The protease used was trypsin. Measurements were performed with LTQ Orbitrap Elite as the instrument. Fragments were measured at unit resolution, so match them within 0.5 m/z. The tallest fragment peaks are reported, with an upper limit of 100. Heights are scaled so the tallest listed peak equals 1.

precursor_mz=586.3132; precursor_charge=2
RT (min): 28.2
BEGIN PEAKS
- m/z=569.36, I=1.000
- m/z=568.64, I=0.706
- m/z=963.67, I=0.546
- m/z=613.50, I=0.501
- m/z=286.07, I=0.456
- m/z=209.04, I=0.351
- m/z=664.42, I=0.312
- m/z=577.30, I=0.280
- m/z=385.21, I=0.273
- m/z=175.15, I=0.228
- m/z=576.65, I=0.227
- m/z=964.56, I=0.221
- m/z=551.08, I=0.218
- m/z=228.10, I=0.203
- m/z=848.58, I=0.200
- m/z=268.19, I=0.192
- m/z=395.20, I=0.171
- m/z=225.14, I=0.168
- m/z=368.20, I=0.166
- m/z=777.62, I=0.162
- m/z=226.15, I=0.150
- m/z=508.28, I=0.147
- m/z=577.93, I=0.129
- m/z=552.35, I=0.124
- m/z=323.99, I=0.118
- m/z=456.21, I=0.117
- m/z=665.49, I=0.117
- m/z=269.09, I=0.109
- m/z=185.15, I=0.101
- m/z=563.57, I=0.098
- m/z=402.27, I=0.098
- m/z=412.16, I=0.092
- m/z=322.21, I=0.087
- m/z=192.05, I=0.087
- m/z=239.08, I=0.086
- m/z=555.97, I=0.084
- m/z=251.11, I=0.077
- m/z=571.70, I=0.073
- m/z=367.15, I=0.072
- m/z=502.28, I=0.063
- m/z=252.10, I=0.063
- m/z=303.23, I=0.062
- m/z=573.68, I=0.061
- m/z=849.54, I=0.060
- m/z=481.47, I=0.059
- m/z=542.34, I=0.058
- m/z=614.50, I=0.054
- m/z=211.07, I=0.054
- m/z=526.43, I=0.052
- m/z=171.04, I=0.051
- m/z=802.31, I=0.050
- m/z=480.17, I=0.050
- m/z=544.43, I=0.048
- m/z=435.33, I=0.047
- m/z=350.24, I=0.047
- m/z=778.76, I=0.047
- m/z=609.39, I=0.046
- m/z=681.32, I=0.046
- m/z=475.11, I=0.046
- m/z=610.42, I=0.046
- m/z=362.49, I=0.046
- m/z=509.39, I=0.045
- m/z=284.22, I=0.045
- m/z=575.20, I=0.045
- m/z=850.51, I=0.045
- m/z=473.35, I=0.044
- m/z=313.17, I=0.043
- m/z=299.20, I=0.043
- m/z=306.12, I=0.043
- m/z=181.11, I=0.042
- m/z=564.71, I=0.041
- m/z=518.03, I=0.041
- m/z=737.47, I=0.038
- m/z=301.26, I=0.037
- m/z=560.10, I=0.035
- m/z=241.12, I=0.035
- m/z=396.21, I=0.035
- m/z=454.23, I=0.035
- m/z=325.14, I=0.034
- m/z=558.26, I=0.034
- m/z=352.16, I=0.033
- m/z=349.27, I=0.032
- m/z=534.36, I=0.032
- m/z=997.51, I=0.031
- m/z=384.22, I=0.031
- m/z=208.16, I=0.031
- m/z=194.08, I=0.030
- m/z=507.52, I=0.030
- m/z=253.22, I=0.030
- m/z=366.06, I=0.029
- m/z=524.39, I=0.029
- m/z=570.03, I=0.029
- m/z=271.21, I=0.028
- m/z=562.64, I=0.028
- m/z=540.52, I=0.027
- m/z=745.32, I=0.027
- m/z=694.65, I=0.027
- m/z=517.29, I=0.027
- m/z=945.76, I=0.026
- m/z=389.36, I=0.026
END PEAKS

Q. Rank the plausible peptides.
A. AHDAITQLFR
Estimated confidence: 0.99

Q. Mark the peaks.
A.
175.15 y1
181.11 a2
209.04 b2
306.12 b3-18
322.21 y2
323.99 b3 or y5-18(2+)
367.15 a4
395.20 b4
396.21 b4 13C
435.33 y3
508.28 b5
509.39 b5 13C
551.08 y9(2+)
563.57 y4
564.71 y4 13C
577.30 p-18(2+)
609.39 b6
664.42 y5
665.49 y5 13C
737.47 b7
777.62 y6
778.76 y6 13C
848.58 y7
849.54 y7 13C
963.67 y8
964.56 y8 13C
997.51 b9

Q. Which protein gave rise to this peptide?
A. tRNA pseudouridine synthase A-like protein (Tb10.61.0690, Q387U9), residues 68 to 77.